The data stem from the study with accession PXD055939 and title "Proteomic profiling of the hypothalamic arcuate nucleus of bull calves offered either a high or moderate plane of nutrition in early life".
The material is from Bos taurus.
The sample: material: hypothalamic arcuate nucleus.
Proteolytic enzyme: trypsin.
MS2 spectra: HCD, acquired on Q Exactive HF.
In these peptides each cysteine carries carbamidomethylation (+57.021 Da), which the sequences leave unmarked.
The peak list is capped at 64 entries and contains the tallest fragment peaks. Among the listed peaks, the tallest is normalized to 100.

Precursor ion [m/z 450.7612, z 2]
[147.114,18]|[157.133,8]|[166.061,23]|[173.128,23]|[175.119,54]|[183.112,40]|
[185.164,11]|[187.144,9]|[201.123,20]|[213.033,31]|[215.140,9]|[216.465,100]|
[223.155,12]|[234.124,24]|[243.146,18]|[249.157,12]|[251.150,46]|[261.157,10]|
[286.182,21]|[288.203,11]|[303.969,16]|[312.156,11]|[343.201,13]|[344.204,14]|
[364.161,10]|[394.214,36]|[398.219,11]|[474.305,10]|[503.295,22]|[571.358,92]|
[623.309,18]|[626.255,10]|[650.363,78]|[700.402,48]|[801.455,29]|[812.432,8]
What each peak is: 175.119 = y1, 288.203 = y2, 474.305 = y4, 571.358 = y5, 286.182 = y5 2+, 700.402 = y6, 801.455 = y7, 201.123 = b2, 183.112 = b2-H2O, 312.156 = b3-H2O, 173.128 = a2
Proposed peptide: VTEPSVLR
How sure: very high
Modifications: none
Formula: C39H69N11O13
Monoisotopic mass: 899.5076 Da
Error: +0.2 ppm
Protein: plus-end-directed kinesin ATPase (KIF1A, A0A3Q1M6P0)
Position in protein: 581-588
Protein's organism: Bos taurus
Order not shown by the fragments: S5-V6